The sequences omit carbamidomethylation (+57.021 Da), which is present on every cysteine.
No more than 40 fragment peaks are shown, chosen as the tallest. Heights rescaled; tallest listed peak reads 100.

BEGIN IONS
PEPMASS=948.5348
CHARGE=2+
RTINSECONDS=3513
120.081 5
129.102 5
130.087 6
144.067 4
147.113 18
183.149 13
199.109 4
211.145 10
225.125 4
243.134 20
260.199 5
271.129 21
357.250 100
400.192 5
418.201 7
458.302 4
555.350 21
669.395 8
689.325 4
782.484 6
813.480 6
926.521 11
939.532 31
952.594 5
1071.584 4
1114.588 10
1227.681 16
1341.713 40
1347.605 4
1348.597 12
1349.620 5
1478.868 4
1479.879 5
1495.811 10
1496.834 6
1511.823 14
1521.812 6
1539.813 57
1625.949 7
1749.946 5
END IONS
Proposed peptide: [Acetyl]-EVFAEAVRAVLNPTPIK, probability 0.99
Formula: C87H142N22O25
Calculated monoisotopic mass: 1895.0516 Da
Error: +1.8 ppm
Share of listed intensity explained: 89%
Source protein: Rho-related GTP-binding protein RhoG (RHOG, P84095)
Residues: 167-183
Organism: Homo sapiens
Precursor neutral mass: 1895.055 Da
Order not fixed by the main ion series: E1-V2, A4-A6, V7-R8, A9-V10
Annotation:
y1 +K 147.113
y2 +I 260.199
y3 +P 357.250
y4 +T 458.302
y5 +P 555.350
y6 +N 669.395
y7 +L 782.484
y9 +AV 952.594
y14 1478.868
y15 +F 1625.949
y15 2+ 813.480
b2 +[Acetyl]-EV 271.129
b3 +F 418.201
b6 +AEA 689.325
b10 1114.588
b11 +L 1227.681
b12 +N 1341.713
b14 +PT 1539.813
b16 +PI 1749.946
y1-H2O 129.102
y1-NH3 130.087
b3-H2O 400.192
b14-H2O 1521.812
a1 144.067
a2 243.134
a14 1511.823
precursor-H2O 2+ 939.532
int. PI-CO 183.149
int. PT 199.109
int. PI 211.145
immonium F 120.081
y14 13C 1479.879

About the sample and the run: Taxon: Homo sapiens. The enzyme used for digestion was trypsin. Fragmentation was carried out by HCD.